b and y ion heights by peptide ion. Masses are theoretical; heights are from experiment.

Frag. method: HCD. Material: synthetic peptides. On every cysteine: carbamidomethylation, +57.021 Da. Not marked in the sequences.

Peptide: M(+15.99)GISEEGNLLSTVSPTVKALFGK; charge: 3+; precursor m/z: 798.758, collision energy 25
147.113 10 y1
204.134 20 y2
205.064 130 b2
318.148 509 b3
351.203 30 y3
405.180 50 b4
480.797 30 y9++
524.313 60 y10++
534.223 30 b5
535.324 10 y5
573.848 20 y11++
624.372 10 y12++
663.265 30 b6
663.419 20 y6
667.888 60 y13++
724.430 50 y14++
780.972 20 y15++
834.330 20 b8
837.993 30 y16++
866.504 200 y17++
931.025 180 y18++
947.414 50 b9
960.588 100 y9
995.546 170 y19++
1039.062 999 y20++
1047.620 140 y10
1060.498 20 b10
1095.604 60 y21++
1124.115 60 y22++
1146.688 30 y11
1247.736 30 y12
1334.768 60 y13
1447.852 10 y14

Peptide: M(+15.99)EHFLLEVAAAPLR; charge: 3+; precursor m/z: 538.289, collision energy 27
175.119 40 y1
193.132 70 y3++
228.650 40 y4++
264.169 10 y5++
299.687 50 y6++
337.652 20 b5++
349.221 40 y7++
385.256 440 y3
394.194 50 b6++
414.144 20 b3
456.293 490 y4
458.715 270 b7++
508.250 290 b8++
527.330 999 y5
543.768 140 b9++
561.213 60 b4
579.287 30 b10++
598.367 779 y6
600.361 20 y11++
674.297 190 b5
697.436 180 y7
787.381 180 b6
826.478 40 y8
916.423 749 b7
1015.492 200 b8
1086.529 40 b9

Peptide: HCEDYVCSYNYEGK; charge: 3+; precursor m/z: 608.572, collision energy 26
204.134 100 y2
298.097 60 b2
333.177 50 y3
353.118 20 b5++
387.177 20 y6++
402.653 50 b6++
427.139 10 b3
496.240 90 y4
510.708 200 y8++
542.166 220 b4
610.283 190 y5
705.230 999 b5
746.269 20 b11++
773.346 170 y6
804.298 490 b6
860.378 480 y7
964.329 50 b7
1020.409 589 y8
1051.361 40 b8
1119.478 10 y9

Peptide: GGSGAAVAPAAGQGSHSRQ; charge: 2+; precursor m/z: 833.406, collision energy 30
330.141 60 b5
390.210 40 y3
401.178 170 b6
464.223 50 y9++
500.246 140 b7
527.268 30 y4
548.268 160 y11++
571.283 140 b8
583.787 120 y12++
614.300 10 y5
633.321 40 y13++
668.839 50 y14++
671.322 40 y6
704.358 10 y15++
732.869 20 y16++
739.373 10 b10
760.372 30 b18++
799.381 20 y7
810.410 20 b11
856.402 100 y8
927.439 60 y9
998.476 40 y10
1095.529 999 y11
1166.566 509 y12
1265.635 140 y13
1336.672 50 y14

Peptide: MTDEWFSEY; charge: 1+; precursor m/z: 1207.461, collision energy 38
182.081 120 y1
233.095 460 b2
311.124 20 y2
348.122 999 b3
477.165 420 b4
663.244 170 b5
810.313 80 b6

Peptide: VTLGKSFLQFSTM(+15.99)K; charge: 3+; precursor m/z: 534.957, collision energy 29
147.113 110 y1
201.123 759 b2
294.148 120 y2
315.152 50 y5++
379.181 20 y6++
395.196 180 y3
482.228 410 y4
499.324 20 b5
616.821 150 y10++
629.296 619 y5
645.332 729 y11++
701.874 999 y12++
733.424 130 b7
752.397 649 y13++
757.355 300 y6
846.508 110 b8
870.439 200 y7
974.567 40 b9
1017.507 120 y8
1104.539 280 y9
1289.656 40 y11